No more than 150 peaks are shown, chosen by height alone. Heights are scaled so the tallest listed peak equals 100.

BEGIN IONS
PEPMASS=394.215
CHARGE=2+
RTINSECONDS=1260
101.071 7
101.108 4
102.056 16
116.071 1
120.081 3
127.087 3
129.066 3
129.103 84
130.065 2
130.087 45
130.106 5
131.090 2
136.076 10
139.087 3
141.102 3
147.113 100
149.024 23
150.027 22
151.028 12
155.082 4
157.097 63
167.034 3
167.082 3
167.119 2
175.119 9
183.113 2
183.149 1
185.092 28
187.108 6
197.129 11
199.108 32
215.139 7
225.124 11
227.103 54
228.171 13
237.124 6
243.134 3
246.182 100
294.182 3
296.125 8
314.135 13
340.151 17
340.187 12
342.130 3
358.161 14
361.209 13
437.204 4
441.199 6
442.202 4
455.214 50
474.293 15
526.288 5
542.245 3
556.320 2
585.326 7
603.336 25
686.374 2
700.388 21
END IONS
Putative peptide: SPELDVK
Confidence: 99%
PTMs: none; Formula: C34H58N8O13; Calculated monoisotopic mass: 786.4123 Da; Explained intensity: 82%; Species: Equus caballus; Residues whose order the peaks leave open: none
Interpreted peaks: 101.108 (imm. K), 102.056 (imm. E), 129.103 (y1-H2O), 130.087 (y1-NH3), 130.106 (y1-H2O iso1), 131.090 (y1-NH3 iso1), 147.113 (y1), 157.097 (a2), 167.082 (b2-H2O), 185.092 (b2), 199.108 (int. PE-CO), 215.139 (int. EL-CO), 225.124 (int. EL-H2O), 227.103 (int. PE), 228.171 (y2-H2O), 243.134 (int. EL), 246.182 (y2), 296.125 (b3-H2O), 314.135 (b3), 340.151 (int. ELD-H2O), 340.187 (int. PEL), 358.161 (int. ELD), 361.209 (y3), 455.214 (int. PELD), 474.293 (y4), 542.245 (b5), 585.326 (y5-H2O), 603.336 (y5), 700.388 (y6)

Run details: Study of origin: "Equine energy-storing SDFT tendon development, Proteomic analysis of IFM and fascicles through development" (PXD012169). Sample species: Equus caballus. The proteins were cleaved with trypsin. Measured on Q Exactive.